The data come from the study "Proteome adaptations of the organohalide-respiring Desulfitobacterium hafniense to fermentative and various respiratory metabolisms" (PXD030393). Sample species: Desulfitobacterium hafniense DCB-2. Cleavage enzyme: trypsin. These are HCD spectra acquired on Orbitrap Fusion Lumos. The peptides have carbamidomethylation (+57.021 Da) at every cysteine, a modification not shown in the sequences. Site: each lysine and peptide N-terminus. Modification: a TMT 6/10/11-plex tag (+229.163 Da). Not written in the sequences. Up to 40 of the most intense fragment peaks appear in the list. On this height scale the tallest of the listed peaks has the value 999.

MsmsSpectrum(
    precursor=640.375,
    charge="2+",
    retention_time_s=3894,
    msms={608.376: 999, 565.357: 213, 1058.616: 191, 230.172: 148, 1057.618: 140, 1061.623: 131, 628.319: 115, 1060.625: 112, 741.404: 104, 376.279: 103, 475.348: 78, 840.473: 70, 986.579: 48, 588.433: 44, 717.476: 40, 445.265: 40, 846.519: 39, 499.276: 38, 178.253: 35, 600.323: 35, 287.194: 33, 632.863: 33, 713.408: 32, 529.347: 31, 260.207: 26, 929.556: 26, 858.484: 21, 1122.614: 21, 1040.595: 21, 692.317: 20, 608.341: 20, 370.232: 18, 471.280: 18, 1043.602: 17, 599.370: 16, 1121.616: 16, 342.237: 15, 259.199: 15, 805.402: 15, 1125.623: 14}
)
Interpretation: GM(ox)EEIVK 0.90
Chemical formula: C50[13C]8H100N10[15N]2O17S
Monoisotopic mass: 1278.7259 Da
Intensity explained: 61%
Bonds covered: 6 of 6
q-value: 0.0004
Organism: Desulfitobacterium hafniense
Observed mass: 1278.735 Da
Order taken from the database: none
Marked peaks: 376.28 = y1, 475.35 = y2, 588.43 = y3, 717.48 = y4, 846.52 = y5, 287.19 = b1, 692.32 = b4, 805.40 = b5, 929.56 = y6-CH4SO, 370.23 = b2-CH4SO, 499.28 = b3-CH4SO, 628.32 = b4-CH4SO, 741.40 = b5-CH4SO, 840.47 = b6-CH4SO, 259.20 = a1, 608.38 = parent-CH4SO++, 230.17 = intact tag